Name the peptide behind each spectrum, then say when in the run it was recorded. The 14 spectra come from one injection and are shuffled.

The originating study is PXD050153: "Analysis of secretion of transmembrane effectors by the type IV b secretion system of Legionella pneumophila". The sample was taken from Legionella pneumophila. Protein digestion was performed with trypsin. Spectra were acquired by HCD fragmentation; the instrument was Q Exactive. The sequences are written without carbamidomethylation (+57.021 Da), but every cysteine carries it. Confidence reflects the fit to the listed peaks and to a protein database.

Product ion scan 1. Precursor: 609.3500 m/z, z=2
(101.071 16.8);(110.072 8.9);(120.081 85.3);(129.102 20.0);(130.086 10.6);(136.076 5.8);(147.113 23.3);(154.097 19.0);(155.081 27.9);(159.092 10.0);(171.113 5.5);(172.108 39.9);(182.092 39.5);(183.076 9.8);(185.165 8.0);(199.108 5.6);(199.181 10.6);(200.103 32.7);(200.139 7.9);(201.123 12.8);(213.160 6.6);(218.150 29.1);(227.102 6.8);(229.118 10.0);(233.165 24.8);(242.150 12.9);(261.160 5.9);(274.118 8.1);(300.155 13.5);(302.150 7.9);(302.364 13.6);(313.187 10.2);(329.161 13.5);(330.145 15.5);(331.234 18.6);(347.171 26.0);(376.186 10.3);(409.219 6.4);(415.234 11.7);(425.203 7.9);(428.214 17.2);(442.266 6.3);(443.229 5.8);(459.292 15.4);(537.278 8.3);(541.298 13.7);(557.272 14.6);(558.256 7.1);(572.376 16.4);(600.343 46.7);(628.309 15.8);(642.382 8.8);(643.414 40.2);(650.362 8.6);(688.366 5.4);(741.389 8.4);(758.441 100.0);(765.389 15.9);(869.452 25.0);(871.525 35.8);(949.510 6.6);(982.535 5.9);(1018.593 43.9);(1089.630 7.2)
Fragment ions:
101.071: a1
120.081: immonium F
129.102: y1-H2O
130.086: y1-NH3
147.113: y1
172.108: a2
182.092: b2-H2O
183.076: b2-NH3
200.103: b2
200.139: y2-H2O
201.123: y2-NH3
218.150: y2
229.118: int(ID)
233.165: int(FI-CO)
242.150: int(LQ)
261.160: int(FI)
300.155: int(IDA)
313.187: int(ALQ)
329.161: b3-H2O
330.145: b3-NH3
331.234: y3
347.171: b3
376.186: int(FID)
428.214: int(DALQ)
442.266: y4-NH3
443.229: b4-NH3
459.292: y4
557.272: b5-H2O
558.256: b5-NH3
572.376: y5
600.343: prec-H2O++
628.309: b6-H2O
643.414: y6
741.389: b7-H2O
758.441: y7
869.452: b8-H2O
871.525: y8
982.535: b9-H2O
1018.593: y9
1089.630: y10
Sequence: QAFIDALQIAK (0.99)
Likely interfering peptide: LTEHVALGAGLDLQYAR, 3+, precursor 609.66. Ions: y3 409.219, y4 537.278, y5 650.362, y6 765.389, b10 949.510
RT (min): 37.1

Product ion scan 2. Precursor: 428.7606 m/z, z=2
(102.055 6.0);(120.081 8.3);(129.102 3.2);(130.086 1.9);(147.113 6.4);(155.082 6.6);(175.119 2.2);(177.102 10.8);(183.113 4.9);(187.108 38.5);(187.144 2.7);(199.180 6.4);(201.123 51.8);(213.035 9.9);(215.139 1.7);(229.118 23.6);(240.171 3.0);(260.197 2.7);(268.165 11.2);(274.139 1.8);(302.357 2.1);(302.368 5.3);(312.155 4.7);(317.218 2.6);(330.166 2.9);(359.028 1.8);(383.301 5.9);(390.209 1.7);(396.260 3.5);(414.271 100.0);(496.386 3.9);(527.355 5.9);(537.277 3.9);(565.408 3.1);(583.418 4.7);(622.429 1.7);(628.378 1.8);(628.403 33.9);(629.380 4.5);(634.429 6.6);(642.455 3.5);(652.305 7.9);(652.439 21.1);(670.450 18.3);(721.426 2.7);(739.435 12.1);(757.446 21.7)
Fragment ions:
102.055: immonium E
129.102: y1-H2O
130.086: y1-NH3
147.113: y1
155.082: int(PG)
187.144: int(TI-CO)
201.123: a2
215.139: int(TI)
229.118: b2
260.197: y2
268.165: int(IPG)
312.155: b3-H2O
317.218: y3
330.166: b3
396.260: y4-H2O
414.271: y4
527.355: y5
628.403: y6
739.435: y7-H2O
757.446: y7
Sequence: VETIPGIK (0.99)
RT (min): 21.2

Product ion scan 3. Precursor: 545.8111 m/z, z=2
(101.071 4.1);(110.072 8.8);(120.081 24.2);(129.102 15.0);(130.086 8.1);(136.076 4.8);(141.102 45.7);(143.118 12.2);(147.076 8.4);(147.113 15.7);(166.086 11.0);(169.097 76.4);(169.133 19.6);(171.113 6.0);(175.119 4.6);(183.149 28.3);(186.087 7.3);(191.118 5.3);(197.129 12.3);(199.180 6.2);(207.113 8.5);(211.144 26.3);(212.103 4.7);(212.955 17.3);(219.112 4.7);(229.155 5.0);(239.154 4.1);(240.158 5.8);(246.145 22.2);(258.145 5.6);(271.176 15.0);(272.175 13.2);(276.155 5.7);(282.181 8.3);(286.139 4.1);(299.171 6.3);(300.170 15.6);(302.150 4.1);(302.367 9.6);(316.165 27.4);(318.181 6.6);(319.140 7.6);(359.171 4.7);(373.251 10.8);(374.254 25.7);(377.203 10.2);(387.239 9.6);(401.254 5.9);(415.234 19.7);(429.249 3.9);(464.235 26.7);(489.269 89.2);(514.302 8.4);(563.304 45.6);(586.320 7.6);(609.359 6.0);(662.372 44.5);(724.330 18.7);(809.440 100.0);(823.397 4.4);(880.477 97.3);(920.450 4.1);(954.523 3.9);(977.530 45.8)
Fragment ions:
120.081: immonium F
129.102: y1-H2O
130.086: y1-NH3
141.102: int(PA-CO)
147.113: y1
169.097: int(PA)
183.149: a2
191.118: int(AF-CO)
211.144: b2
219.112: int(AF)
258.145: y2-H2O
276.155: y2
282.181: b3
316.165: int(PAF)
318.181: int(AFV)
377.203: y3
401.254: a4
415.234: int(PAFV)
429.249: b4
464.235: y4
489.269: y9++
514.302: int(PAFVV)
563.304: y5
662.372: y6
809.440: y7
880.477: y8
977.530: y9
Sequence: IPAFVVSTEK (0.99)
RT (min): 27.1

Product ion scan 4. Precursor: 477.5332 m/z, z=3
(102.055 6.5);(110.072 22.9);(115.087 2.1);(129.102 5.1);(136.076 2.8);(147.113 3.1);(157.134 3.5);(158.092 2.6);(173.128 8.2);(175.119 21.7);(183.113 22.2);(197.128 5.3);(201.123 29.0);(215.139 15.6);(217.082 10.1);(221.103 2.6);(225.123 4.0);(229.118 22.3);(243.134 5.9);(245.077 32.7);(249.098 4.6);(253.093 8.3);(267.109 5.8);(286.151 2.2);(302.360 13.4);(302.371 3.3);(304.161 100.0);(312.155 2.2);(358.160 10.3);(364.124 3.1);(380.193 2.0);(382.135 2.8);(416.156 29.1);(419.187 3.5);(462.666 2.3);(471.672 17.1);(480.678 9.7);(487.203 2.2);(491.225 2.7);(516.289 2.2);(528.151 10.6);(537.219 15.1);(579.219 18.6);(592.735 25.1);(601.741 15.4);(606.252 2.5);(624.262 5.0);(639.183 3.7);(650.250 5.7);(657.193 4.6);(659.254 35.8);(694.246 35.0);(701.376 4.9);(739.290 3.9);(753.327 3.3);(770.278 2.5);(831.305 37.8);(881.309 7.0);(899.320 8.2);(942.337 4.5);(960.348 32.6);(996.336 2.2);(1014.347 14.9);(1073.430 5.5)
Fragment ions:
102.055: immonium E
110.072: immonium H
158.092: y1-NH3
175.119: y1
201.123: a2
215.139: int(EI-CO)
217.082: int(DE-CO)
225.123: int(EI-H2O)
229.118: b2
243.134: int(EI)
245.077: int(DE)
249.098: int(EH-H2O)
253.093: int(HD)
267.109: int(EH)
286.151: y2-H2O
304.161: y2
358.160: b3
364.124: int(EHD-H2O)
380.193: int(IEH)
382.135: int(EHD)
416.156: y6++
419.187: y3
471.672: y7-H2O++
480.678: y7++
487.203: int(DEIE)
528.151: int(HDCD)
537.219: y8++
579.219: y4
592.735: y9-H2O++
601.741: y9++
650.250: y10-H2O++
659.254: y10++
694.246: y5
831.305: y6
942.337: y7-H2O
960.348: y7
1073.430: y8
Sequence: LDEIEHDCDER (0.99)
RT (min): 10.7

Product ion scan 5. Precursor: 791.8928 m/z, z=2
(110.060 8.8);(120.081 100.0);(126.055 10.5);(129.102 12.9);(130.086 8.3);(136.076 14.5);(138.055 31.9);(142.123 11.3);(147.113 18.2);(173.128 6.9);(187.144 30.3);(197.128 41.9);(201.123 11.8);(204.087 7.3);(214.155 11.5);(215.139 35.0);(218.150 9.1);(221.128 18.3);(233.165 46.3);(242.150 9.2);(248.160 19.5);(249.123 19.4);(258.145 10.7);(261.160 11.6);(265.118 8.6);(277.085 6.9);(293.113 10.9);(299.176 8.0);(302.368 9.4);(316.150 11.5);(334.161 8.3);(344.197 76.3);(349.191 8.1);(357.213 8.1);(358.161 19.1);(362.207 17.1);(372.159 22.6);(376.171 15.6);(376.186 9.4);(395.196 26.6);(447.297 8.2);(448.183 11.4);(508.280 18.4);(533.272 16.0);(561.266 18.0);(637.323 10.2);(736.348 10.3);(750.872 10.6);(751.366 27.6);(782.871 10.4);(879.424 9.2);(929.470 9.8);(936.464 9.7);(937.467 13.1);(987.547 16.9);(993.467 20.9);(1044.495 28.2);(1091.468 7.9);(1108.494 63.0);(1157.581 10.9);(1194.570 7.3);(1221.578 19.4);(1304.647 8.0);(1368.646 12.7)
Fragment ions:
120.081: immonium F
129.102: y1-H2O
130.086: y1-NH3
147.113: y1
187.144: a2
197.128: b2-H2O
215.139: b2
221.128: int(TF-CO)
233.165: int(FI-CO)
248.160: y2
249.123: int(TF)
261.160: int(FI)
344.197: b3-H2O
362.207: b3
376.186: y6++
395.196: y3
508.280: y4
637.323: y5
751.366: y6
879.424: y7
929.470: y8-CH4SO
993.467: y8
1044.495: y9-CH4SO
1091.468: y9-NH3
1108.494: y9
1157.581: y10-CH4SO
1221.578: y10
1304.647: y11-CH4SO
1368.646: y11
Sequence: ITFIDNQNELM(ox)TK (0.99)
RT (min): 27.4

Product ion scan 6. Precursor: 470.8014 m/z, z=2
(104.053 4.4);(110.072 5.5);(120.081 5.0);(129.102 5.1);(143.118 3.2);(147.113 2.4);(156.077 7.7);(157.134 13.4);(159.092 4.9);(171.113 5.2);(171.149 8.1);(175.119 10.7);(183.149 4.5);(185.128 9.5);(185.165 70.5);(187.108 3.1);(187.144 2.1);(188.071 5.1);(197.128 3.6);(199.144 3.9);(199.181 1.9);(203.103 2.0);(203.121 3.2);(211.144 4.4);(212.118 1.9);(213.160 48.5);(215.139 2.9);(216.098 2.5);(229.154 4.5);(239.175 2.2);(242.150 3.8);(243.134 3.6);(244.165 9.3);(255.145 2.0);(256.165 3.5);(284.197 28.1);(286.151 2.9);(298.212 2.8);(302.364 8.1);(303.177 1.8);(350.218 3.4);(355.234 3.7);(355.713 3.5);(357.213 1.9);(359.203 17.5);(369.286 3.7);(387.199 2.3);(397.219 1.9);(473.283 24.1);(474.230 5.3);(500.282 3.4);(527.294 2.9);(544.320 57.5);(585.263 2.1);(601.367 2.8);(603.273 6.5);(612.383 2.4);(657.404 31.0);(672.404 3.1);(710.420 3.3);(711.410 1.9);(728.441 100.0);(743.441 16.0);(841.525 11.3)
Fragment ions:
143.118: int(GL-CO)
157.134: int(LA-CO)
171.113: int(GL)
175.119: y1
185.128: int(LA)
185.165: a2
213.160: b2
242.150: int(LQ)
256.165: int(AIA)
284.197: b3
286.151: y2-NH3
298.212: int(LAI)
303.177: y2
355.234: int(IAGL)
473.283: y4
527.294: y5-NH3
544.320: y5
657.404: y6
711.410: y7-NH3
728.441: y7
841.525: y8
Sequence: VLAIAGLQR (0.99)
RT (min): 27.0

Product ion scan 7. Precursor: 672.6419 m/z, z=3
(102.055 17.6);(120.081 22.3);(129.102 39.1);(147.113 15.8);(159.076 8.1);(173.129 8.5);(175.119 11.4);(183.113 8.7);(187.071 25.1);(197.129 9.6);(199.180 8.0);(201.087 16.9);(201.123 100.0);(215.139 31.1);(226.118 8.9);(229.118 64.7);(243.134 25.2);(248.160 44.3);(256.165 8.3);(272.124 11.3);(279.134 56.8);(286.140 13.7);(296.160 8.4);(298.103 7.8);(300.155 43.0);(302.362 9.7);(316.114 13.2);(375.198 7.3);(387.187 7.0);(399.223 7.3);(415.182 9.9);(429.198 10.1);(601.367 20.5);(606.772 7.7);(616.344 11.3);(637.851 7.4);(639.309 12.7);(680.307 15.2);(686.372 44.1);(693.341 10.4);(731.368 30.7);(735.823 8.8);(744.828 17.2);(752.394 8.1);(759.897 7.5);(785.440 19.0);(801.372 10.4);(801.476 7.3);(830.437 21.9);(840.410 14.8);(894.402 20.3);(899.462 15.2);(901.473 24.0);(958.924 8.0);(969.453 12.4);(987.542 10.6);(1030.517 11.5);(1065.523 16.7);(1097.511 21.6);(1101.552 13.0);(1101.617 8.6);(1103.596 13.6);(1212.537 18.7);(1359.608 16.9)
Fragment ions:
102.055: immonium E
120.081: immonium F
129.102: y1-H2O
147.113: y1
201.123: a2
229.118: b2
248.160: y2
286.140: b3
298.103: int(EGE-H2O)
300.155: int(GEI)
316.114: int(EGE)
387.187: a4
415.182: b4
429.198: int(EGEI)
606.772: y11++
680.307: y12++
693.341: y6
735.823: y13-H2O++
744.828: y13++
801.372: y14++
840.410: y7
894.402: y16++
958.924: y17++
969.453: y8
1097.511: y10
1212.537: y11
1359.608: y12
Sequence: VEGEIEFDGAEFSKDDTK (0.99)
Likely interfering peptide: ELAEAVDQIAER, 2+, precursor 672.34. Ions: y1 175.119, b2 243.134, y3 375.198, y5 616.344, y6 731.368, y7 830.437, y8 901.473, y9 1030.517, y10 1101.552
RT (min): 27.5

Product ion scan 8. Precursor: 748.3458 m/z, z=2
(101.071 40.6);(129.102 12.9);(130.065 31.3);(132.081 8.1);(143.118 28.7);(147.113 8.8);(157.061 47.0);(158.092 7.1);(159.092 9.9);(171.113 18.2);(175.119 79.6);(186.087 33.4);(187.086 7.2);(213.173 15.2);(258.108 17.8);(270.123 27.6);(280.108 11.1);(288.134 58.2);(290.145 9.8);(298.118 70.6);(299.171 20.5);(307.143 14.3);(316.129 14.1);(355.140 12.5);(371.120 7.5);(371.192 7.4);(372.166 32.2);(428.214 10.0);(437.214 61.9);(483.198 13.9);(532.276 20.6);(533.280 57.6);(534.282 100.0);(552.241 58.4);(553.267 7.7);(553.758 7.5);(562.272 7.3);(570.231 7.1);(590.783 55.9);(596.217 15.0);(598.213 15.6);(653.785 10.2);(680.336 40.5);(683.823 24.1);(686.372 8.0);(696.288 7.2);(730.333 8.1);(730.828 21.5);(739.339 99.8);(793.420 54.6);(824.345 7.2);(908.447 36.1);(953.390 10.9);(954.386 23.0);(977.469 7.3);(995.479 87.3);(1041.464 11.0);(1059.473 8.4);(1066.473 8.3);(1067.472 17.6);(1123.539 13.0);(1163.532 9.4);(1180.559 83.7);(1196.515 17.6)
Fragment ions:
101.071: immonium Q
158.092: y1-NH3
159.092: immonium W
175.119: y1
186.087: int(GQ)
288.134: a2
290.145: y2
298.118: b2-H2O
316.129: b2
355.140: b3-H2O
372.166: int(WGQ)
437.214: y3
483.198: b4-H2O
552.241: y4
553.267: y9-H2O++
553.758: y9-NH3++
562.272: y9++
570.231: b5-H2O
590.783: y10++
680.336: y5
683.823: y11++
739.339: prec-H2O++
793.420: y6
908.447: y7
977.469: y8-H2O
995.479: y8
1041.464: b9-H2O
1059.473: b9
1123.539: y9
1163.532: y10-NH3
1180.559: y10
Sequence: EWGQSDLKDFDR (0.99)
RT (min): 25.1

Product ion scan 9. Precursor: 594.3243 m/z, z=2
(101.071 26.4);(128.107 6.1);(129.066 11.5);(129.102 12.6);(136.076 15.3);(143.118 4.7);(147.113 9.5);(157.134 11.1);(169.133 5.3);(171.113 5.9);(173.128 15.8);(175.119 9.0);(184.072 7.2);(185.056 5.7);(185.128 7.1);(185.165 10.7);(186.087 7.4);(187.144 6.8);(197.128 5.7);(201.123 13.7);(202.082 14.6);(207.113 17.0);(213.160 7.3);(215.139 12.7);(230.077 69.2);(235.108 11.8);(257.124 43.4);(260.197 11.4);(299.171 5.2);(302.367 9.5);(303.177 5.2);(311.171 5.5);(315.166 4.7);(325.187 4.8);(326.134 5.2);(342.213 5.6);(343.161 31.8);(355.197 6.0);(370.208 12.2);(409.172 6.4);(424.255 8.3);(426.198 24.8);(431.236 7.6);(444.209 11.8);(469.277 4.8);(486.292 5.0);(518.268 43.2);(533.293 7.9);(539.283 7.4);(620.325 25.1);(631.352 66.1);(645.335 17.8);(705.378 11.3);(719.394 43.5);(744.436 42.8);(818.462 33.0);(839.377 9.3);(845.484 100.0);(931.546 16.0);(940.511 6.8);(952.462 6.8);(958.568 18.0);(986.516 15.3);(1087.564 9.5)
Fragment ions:
101.071: immonium Q
173.128: int(LS-CO)
175.119: y1
187.144: int(IT-CO)
197.128: int(IT-H2O)
201.123: int(LS)
202.082: a2
215.139: int(IT)
230.077: b2
303.177: y2
315.166: a3
326.134: b3-NH3
343.161: b3
426.198: b4-H2O
431.236: y3
444.209: b4
518.268: y4
539.283: b5-H2O
631.352: y5
744.436: y6
845.484: y7
958.568: y8
Sequence: NDITILSQQR (0.99)
Likely interfering peptide: AGQLVVSTGDLK, 2+, precursor 594.34. Ions: b2 129.066, y1 147.113, b3 257.124, y2 260.197, b4 370.208, b5 469.277, y5 533.293, y6 620.325, y7 719.394, y8 818.462, y9 931.546
RT (min): 23.1

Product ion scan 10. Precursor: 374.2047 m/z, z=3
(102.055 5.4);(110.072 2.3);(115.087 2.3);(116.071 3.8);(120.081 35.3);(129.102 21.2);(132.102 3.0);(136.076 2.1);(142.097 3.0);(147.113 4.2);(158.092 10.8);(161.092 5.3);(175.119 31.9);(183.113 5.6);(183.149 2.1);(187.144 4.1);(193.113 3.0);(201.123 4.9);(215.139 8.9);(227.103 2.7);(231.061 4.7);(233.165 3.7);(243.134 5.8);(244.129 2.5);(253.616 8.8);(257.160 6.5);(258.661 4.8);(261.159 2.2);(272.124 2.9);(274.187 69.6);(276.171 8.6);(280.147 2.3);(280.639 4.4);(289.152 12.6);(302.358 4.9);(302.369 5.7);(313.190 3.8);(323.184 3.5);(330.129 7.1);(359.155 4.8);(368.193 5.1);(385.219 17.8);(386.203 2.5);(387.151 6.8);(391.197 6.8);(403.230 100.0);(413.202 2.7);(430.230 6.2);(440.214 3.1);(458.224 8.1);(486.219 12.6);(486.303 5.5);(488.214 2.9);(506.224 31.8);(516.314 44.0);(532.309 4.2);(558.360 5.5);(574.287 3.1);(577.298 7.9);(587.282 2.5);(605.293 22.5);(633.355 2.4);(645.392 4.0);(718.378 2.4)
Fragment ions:
102.055: immonium E
120.081: immonium F
158.092: y1-NH3
175.119: y1
193.113: y3-H2O++
215.139: int(LE-CO)
231.061: int(DD)
243.134: int(LE)
244.129: int(KD)
253.616: b4++
257.160: y2-NH3
258.661: y4++
274.187: y2
276.171: b2
330.129: int(DDV)
359.155: int(KDD)
385.219: y3-H2O
386.203: y3-NH3
391.197: b3
403.230: y3
458.224: int(KDDV)
488.214: b4-H2O
506.224: b4
516.314: y4
577.298: a5
587.282: b5-H2O
605.293: b5
718.378: b6
Sequence: FKDDVLEVR (0.99)
RT (min): 21.0

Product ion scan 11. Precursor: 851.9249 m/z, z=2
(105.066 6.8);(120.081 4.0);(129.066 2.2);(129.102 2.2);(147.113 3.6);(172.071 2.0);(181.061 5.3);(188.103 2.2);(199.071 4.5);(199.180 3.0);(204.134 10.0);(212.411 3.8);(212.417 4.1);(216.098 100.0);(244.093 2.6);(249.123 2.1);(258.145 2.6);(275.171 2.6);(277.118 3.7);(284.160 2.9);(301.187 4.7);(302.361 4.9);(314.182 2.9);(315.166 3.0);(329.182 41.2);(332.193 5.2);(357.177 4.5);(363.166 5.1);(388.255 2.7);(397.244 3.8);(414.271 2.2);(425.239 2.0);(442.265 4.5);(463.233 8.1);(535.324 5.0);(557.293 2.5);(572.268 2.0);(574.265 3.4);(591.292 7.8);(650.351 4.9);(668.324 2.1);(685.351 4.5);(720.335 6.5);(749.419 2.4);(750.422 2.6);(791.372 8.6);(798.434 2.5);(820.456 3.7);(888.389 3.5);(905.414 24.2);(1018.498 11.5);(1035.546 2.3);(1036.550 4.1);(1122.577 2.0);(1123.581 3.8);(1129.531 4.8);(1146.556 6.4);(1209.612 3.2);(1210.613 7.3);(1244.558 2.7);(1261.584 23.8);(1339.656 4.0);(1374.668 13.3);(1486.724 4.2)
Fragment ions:
129.102: y1-H2O
147.113: y1
188.103: a2
199.071: b2-NH3
204.134: y2
216.098: b2
244.093: int(DQ)
301.187: a3
314.182: y3-H2O
315.166: y3-NH3
329.182: b3
332.193: y3
357.177: int(IDQ)
414.271: a4
425.239: b4-NH3
442.265: b4
463.233: y4
557.293: b5
574.265: y5-NH3
591.292: y5
668.324: b6-NH3
685.351: b6
720.335: y6
791.372: y7
798.434: b7
888.389: y8-NH3
905.414: y8
1018.498: y9
1129.531: y10-NH3
1146.556: y10
1244.558: y11-NH3
1261.584: y11
1374.668: y12
Sequence: TNIIDQINAEQMQGK (0.99)
RT (min): 30.8

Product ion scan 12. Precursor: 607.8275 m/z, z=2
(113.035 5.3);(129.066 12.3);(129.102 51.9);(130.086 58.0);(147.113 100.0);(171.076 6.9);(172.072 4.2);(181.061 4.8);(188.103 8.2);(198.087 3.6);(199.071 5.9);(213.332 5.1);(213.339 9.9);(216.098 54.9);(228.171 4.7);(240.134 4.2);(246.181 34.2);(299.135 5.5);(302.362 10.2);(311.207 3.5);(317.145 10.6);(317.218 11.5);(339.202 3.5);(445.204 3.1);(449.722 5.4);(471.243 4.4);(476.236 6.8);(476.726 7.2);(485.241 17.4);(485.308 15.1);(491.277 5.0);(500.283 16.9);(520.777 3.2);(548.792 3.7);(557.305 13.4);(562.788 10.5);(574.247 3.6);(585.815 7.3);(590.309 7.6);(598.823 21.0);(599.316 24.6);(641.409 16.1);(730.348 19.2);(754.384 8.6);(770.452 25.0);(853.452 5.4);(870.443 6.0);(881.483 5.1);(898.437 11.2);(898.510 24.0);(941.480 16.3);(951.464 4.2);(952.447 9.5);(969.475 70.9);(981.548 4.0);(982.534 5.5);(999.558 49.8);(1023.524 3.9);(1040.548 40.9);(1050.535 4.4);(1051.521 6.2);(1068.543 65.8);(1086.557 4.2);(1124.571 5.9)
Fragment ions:
129.102: y1-H2O
130.086: y1-NH3
147.113: y1
188.103: a2
198.087: b2-H2O
199.071: b2-NH3
216.098: b2
228.171: y2-H2O
240.134: int(PAA)
246.181: y2
299.135: b3-H2O
317.145: b3
317.218: y3
339.202: int(PAAV)
445.204: b4
449.722: b8++
476.236: b9-H2O++
476.726: b9-NH3++
485.241: b9++
485.308: y5
491.277: y9-H2O++
500.283: y9++
548.792: y10-NH3++
557.305: y10++
574.247: b5
598.823: prec-H2O++
599.316: prec-NH3++
641.409: y6
730.348: b6
770.452: y7
870.443: a8
881.483: y8-NH3
898.437: b8
898.510: y8
941.480: a9
951.464: b9-H2O
952.447: b9-NH3
969.475: b9
981.548: y9-H2O
982.534: y9-NH3
999.558: y9
1040.548: a10
1050.535: b10-H2O
1051.521: b10-NH3
1068.543: b10
Sequence: TNTQERPAAVK (0.99)
RT (min): 7.8

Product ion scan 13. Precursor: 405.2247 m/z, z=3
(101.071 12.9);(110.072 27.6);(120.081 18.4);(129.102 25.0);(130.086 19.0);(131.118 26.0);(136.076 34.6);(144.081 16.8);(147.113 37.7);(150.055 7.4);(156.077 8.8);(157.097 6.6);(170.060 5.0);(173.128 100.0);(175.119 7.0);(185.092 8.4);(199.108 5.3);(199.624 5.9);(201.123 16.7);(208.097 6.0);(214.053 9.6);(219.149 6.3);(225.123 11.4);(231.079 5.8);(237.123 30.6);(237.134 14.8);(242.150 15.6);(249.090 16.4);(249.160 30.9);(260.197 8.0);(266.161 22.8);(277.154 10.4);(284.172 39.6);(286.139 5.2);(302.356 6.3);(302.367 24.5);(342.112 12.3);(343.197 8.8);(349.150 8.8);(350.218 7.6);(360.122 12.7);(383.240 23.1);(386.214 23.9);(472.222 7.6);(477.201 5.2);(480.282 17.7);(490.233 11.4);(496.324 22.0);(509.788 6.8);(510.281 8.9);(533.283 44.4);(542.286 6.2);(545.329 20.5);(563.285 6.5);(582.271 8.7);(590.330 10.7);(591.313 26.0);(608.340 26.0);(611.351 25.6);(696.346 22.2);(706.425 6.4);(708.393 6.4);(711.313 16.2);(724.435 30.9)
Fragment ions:
101.071: immonium Q
110.072: immonium H
129.102: y1-H2O
130.086: y1-NH3
147.113: y1
225.123: b2-NH3
242.150: b2
266.161: y2-H2O
284.172: y2
343.197: b3
350.218: int(IVH)
383.240: y3
472.222: b4-H2O
477.201: int(TM(ox)LD)
490.233: b4
496.324: y4
611.351: y5
706.425: y6-H2O
724.435: y6
Sequence: LQTM(ox)LDIVHK (0.99)
RT (min): 19.9

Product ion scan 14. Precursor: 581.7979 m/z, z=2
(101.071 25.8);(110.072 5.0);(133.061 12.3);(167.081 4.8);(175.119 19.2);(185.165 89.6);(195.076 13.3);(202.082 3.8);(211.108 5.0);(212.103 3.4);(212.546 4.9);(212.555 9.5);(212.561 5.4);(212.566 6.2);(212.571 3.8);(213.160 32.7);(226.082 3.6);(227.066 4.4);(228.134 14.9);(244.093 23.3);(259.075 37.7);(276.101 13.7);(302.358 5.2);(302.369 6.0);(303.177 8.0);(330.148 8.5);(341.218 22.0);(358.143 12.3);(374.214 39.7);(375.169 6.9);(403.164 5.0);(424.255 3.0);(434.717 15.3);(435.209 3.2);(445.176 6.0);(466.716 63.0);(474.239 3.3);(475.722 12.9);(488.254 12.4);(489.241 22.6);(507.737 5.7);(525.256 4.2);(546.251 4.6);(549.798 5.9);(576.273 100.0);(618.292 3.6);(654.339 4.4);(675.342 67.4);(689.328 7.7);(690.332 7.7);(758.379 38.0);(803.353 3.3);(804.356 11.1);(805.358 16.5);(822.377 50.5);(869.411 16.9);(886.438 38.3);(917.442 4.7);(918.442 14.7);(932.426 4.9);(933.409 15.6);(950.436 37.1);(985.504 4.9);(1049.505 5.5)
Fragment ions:
101.071: immonium Q
175.119: y1
185.165: a2
213.160: b2
228.134: int(VQ)
276.101: int(QM(ox))
303.177: y2
341.218: b3
374.214: y3
375.169: int(VQM(ox))
424.255: b4-CH4SO
466.716: y8-H2O++
474.239: int(VQM(ox)V)
475.722: y8++
488.254: b4
489.241: y4
525.256: y9++
549.798: prec-CH4SO++
576.273: y5
675.342: y6
758.379: y7-CH4SO
805.358: y7-NH3
822.377: y7
886.438: y8-CH4SO
932.426: y8-H2O
933.409: y8-NH3
950.436: y8
985.504: y9-CH4SO
1049.505: y9
Sequence: IVQM(ox)VSDAQR (0.99)
RT (min): 10.1